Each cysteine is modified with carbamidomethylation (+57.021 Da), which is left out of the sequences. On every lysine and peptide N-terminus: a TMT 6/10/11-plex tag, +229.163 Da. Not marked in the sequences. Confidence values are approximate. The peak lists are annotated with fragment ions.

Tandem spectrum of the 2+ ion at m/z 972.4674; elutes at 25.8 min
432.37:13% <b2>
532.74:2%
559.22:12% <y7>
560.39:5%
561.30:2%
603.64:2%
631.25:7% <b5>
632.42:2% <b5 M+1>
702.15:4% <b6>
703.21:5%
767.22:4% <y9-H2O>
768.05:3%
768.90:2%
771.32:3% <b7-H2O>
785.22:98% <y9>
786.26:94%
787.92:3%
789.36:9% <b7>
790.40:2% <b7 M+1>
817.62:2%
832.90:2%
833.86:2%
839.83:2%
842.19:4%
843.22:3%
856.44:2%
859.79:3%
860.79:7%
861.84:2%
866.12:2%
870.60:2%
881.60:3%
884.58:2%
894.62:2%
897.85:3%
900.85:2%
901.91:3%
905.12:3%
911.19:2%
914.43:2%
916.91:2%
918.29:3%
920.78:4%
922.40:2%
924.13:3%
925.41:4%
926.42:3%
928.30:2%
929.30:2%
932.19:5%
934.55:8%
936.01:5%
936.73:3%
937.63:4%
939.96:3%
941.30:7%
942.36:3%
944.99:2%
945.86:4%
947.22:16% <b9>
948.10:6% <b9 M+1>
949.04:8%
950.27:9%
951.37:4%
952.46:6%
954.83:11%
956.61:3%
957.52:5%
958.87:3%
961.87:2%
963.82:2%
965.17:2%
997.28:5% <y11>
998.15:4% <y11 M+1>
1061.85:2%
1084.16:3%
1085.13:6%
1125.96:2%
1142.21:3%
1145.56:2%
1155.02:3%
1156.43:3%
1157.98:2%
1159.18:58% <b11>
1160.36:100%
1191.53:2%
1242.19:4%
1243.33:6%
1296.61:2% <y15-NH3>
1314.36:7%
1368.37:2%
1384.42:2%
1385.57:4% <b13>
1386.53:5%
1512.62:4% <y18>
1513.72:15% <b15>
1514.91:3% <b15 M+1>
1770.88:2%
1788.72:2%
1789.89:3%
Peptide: SDGAAASASPDPEGAAGGAR (very strong)
Formula: C75[13C]4H127N24[15N]O32
Monoisotopic mass: 1942.9184 Da
Precursor mass error: +1.0 ppm
Cleavages seen: 8 of 19
Source protein: XK-related protein 7 (XKR7, Q5GH72)
Taxon: Homo sapiens
Observed mass: 1942.920 Da

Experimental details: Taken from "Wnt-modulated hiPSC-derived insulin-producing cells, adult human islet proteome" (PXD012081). The sample originates from Homo sapiens. enzyme=trypsin. Mass spectrometer Orbitrap Fusion, fragmentation CID. Low-resolution MS/MS; allow 0.5 m/z on fragment masses.